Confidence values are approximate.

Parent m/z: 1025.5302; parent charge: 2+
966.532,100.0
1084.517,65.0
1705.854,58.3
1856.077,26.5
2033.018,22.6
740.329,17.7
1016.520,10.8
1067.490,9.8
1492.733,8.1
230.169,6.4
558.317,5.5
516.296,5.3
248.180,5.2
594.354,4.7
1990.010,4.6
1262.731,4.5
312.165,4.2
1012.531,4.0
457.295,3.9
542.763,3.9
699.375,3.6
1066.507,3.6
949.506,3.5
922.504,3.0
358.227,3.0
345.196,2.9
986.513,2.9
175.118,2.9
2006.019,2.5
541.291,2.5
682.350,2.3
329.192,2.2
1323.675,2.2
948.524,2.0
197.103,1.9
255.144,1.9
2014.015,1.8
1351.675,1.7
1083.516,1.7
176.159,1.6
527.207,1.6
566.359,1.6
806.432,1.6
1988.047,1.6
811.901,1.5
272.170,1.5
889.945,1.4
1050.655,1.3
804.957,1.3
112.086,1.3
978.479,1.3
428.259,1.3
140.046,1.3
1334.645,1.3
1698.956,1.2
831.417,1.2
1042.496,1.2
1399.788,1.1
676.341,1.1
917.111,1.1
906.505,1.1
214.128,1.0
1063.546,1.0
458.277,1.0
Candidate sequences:
#1 [+229.1629]-DGRP[+15.9949]GPSGDPGLP[+15.9949]GTVGPR, probability 55%
Neutral mass: 2049.046 Da
Peak labels: imm(R-NH3) (112.086) | y1 (175.118) | internal-GR (214.128) | whole tag (230.169) | y2-NH3 (255.144) | y2 (272.170) | y3-NH3 (312.165) | y3 (329.192) | b1 (345.196) | y4 (428.259) | internal-P[+15.9949]GPSGD (527.207) | b9^2 (542.763) | b3 (558.317) | b12^2 (676.341) | y7-NH3 (682.350) | y7 (699.375) | b15^2 (811.901) | b17^2 (889.945) | y10-H2O (948.524) | y10-NH3 (949.506) | y10 (966.532) | parent-H2O^2 (1016.520) | y11-H2O (1063.546) | b9-H2O (1066.507) | b9-NH3 (1067.490) | b9 (1084.517) | a12 (1323.675) | b12-NH3 (1334.645) | b12 (1351.675) | y16 (1492.733) | y18 (1705.854)

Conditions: Sample from Nematostella vectensis. Conditions of this sample: material: decellularized mesoglea (extracellular matrix). Protease for the digest: trypsin. Recorded on Q Exactive.